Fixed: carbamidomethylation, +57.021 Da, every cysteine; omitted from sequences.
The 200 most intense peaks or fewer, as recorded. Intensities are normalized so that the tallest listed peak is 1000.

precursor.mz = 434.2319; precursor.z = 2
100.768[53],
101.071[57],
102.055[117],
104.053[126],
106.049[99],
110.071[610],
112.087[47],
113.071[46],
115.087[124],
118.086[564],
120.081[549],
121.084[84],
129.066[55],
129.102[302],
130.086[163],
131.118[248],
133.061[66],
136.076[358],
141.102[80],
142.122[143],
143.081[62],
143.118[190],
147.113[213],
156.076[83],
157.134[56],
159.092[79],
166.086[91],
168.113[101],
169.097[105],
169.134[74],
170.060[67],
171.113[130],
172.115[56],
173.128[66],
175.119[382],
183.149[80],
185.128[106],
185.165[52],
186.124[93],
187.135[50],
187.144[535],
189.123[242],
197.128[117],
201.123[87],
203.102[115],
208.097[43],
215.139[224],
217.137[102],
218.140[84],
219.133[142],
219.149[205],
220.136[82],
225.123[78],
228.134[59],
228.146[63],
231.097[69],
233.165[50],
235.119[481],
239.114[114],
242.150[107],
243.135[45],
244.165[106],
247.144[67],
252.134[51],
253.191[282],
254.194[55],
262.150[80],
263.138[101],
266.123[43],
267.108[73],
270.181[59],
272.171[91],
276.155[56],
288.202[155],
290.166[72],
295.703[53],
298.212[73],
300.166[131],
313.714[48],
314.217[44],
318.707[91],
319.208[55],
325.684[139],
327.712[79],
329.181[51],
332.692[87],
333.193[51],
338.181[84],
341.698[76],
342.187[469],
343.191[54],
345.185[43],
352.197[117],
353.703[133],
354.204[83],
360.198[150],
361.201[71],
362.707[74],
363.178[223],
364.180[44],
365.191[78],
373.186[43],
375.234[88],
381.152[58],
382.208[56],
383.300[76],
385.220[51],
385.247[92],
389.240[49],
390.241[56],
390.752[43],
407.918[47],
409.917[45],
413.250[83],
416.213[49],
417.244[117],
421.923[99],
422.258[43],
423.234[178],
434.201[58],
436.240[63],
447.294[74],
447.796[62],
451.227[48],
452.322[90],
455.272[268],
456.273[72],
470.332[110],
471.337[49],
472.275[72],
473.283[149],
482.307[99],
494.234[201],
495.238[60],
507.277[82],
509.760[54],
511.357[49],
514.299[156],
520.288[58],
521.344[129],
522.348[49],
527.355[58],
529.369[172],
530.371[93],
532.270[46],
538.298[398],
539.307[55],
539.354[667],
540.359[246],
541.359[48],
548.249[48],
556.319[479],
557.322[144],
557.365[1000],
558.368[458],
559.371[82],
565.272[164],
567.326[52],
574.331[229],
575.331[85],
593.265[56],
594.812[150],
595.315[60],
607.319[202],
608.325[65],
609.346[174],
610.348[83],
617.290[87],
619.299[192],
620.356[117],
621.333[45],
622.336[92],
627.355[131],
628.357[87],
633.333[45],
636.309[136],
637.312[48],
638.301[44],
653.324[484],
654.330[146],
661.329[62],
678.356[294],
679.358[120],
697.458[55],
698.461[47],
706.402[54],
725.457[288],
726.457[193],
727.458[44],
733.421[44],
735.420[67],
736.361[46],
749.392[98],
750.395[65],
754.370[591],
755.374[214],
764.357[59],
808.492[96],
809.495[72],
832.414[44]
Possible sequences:
  ITDYLSR (99%)
Mods: none | Molecular formula: C38H62N10O13 | Matched intensity: 15% | Order not shown by the fragments: none
Assignments: 112.087 [imm. R-NH3] | 136.076 [imm. Y] | 175.119 [y1] | 187.144 [a2] | 197.128 [b2-H2O] | 215.139 [b2] | 262.150 [y2] | 375.234 [y3] | 520.288 [y4-H2O] | 538.298 [y4] | 653.324 [y5] | 654.330 [y5 isotope] | 736.361 [y6-H2O] | 754.370 [y6] | 755.374 [y6 isotope]
Probably co-isolated: THLAPYSDELR (3+), giving 239.114 [b2] | 288.202 [y2] | 352.197 [b3] | 417.244 [y3] | 423.234 [b4] | 532.270 [y4] | 619.299 [y5]

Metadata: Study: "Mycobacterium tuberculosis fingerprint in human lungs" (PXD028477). The study's record names Homo sapiens and Mycobacterium tuberculosis H37Rv. Conditions of this sample: material: exhaled breath condensate; extract: total protein, trypsin digest. Cleaved with trypsin. Mass spectrometer: Q Exactive HF-X.